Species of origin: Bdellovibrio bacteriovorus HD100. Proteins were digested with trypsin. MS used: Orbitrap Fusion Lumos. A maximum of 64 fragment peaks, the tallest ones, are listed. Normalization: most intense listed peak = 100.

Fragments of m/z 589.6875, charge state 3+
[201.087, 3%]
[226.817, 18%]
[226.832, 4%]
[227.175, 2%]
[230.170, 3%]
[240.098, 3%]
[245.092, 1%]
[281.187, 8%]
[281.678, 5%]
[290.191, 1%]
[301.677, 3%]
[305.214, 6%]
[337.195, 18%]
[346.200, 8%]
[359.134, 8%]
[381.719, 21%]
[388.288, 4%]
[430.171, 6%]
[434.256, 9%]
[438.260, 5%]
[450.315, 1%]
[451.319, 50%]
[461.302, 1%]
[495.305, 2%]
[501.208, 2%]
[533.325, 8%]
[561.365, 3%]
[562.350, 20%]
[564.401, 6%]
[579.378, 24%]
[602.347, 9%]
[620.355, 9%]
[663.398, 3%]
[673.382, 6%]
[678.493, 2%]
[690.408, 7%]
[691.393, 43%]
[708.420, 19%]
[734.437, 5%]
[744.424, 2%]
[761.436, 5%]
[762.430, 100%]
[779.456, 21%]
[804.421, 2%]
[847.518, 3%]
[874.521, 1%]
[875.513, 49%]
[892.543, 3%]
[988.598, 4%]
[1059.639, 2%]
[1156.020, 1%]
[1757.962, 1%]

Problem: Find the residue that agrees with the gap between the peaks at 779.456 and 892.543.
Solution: The gap comes to 113.087. The residue that fits is leucine or isoleucine (L/I), residue mass 113.084.

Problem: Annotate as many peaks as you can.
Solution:
451.32,y1 +K(tmtpro)
579.38,y2 +Q
290.19,y2(2+)
708.42,y3 +E
779.46,y4 +A
892.54,y5 +L
434.26,b1 +(tmtpro)-E
533.33,b2 +V
620.36,b3 +S
691.39,b4 +A
762.43,b5 +A
875.51,b6 +L
988.60,b7 +L
1059.64,b8 +A
561.37,y2-H2O
562.35,y2-NH3
281.68,y2-NH3(2+)
690.41,y3-H2O
346.20,y3-NH3(2+)
381.72,y4-NH3(2+)
438.26,y5-NH3(2+)
602.35,b3-H2O
673.38,b4-H2O
744.42,b5-H2O
663.40,a4
734.44,a5
847.52,a6
201.09,internal-AE
227.18,internal-LL
305.21,cleaved tag

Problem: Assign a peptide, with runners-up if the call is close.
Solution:
* (tmtpro)-EVSAALLAEQK(tmtpro) (0.99)

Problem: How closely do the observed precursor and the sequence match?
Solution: The m/z should be 589.6884 in theory, so the error is -1.6 ppm.

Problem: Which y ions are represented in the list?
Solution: y1, y2, y3, y4 and y5.

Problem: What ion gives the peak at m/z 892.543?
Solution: The annotation at m/z 892.543 is y5, which stands for the last 5 residues (LAEQK), charge 1+.